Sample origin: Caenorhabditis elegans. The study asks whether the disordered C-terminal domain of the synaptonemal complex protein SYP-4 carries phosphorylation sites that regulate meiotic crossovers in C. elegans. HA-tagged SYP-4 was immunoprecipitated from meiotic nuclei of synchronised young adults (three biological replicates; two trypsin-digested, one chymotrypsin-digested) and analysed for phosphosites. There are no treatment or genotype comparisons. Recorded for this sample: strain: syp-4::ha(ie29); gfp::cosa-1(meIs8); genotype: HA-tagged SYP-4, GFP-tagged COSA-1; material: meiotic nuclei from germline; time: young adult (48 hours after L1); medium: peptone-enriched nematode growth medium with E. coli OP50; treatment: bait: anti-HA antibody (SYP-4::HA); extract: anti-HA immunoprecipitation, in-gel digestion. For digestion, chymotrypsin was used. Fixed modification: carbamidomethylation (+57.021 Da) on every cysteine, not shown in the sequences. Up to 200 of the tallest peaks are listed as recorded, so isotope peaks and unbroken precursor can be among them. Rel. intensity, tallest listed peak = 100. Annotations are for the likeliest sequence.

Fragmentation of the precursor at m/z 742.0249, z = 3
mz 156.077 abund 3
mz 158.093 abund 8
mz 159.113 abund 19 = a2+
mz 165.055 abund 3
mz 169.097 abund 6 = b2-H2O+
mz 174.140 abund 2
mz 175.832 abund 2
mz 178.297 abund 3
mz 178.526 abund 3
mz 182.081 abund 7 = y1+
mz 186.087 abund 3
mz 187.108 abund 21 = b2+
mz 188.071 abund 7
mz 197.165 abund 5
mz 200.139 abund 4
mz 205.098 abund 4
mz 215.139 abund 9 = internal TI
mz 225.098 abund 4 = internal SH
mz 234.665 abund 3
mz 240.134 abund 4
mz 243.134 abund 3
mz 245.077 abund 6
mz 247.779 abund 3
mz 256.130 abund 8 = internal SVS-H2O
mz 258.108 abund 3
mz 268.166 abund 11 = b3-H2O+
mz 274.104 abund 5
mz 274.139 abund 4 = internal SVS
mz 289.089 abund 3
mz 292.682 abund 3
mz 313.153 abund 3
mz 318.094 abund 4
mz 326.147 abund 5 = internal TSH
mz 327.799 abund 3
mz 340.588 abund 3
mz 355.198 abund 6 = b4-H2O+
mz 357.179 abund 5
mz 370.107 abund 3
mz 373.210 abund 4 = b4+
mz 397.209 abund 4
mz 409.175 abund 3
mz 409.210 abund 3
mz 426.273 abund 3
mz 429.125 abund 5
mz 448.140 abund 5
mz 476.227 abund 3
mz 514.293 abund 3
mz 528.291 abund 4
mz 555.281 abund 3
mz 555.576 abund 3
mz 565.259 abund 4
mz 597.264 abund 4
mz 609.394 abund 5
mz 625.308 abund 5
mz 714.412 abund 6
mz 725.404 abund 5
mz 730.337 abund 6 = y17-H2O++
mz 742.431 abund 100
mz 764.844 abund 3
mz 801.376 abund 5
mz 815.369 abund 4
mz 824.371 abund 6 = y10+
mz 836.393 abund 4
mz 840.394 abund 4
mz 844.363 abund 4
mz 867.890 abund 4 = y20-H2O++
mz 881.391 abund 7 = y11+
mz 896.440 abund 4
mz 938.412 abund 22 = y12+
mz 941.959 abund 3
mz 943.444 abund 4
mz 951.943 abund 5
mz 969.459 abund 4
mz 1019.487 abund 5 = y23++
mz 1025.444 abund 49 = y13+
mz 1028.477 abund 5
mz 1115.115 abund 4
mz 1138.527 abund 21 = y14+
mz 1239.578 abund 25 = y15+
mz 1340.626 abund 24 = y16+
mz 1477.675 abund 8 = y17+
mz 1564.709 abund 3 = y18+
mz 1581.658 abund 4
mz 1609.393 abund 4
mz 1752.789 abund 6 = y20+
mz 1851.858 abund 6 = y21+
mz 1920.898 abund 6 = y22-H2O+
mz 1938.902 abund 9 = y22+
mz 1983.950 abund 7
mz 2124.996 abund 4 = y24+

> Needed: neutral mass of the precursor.
That works out to 2223.053 Da: (m/z − 1.00728) × 3.

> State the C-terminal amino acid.
Tyrosine (Y).

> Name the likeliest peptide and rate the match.
1) VSVSVSTSHTTISGGGSRGGGGGGY | 99%

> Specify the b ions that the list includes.
b2 and b4.

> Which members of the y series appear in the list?
y1, y10, y11, y12, y13, y14, y15, y16, y17, y18, y20, y21, y22, y23 and y24.

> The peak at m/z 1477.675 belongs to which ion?
The peak at m/z 1477.675 comes from y17+, that is, the last 17 residues (HTTISGGGSRGGGGGGY), charge 1+.

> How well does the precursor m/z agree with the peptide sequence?
Referenced to the computed m/z of 742.0245, the error is +0.6 ppm.